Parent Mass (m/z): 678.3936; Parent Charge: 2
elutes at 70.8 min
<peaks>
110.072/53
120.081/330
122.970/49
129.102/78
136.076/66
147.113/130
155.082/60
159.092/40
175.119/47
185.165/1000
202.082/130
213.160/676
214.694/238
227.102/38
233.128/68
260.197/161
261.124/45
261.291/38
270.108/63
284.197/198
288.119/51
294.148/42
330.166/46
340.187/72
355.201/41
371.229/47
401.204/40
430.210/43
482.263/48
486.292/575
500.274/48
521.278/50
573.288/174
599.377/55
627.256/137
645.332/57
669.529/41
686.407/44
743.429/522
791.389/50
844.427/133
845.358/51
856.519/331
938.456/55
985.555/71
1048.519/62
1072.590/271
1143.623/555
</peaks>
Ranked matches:
* VIASELGSLPELK (0.99)
Monoisotopic mass: 1354.7708 Da; Precursor error: +1.4 ppm; Matched intensity: 71%; Bond coverage: 10 of 12; Protein: Leucine--tRNA ligase, cytoplasmic (Lars1, Q8BMJ2); Location: 973-985; Measured neutral mass: 1354.773 Da; Order not fixed by the main ion series: V1-I2, P10-E11
Peak annotations:
y(1): 147.113
y(2): 260.197
y(4): 486.292
y(5): 599.377
y(6): 686.407
y(7): 743.429
y(8): 856.519
y(9): 985.555
y(10): 1072.590
y(11): 1143.623
b(2): 213.160
b(3): 284.197
b(4): 371.229
b(5): 500.274
y(1)-H2O: 129.102
b(5)-H2O: 482.263
a(2): 185.165
internal-PE: 227.102
internal-ASE-H2O: 270.108
internal-ASE: 288.119
internal-SEL: 330.166
internal-LPE: 340.187
internal-IASE: 401.204

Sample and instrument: In terms of species, the sample is from Mus musculus. Experimental condition: strain: mHippoE-2; material: hippocampal cell line lysate; extract: RNA pulldown, streptavidin-agarose, biotin elution. Digest: trypsin. The spectra were recorded on Q Exactive HF.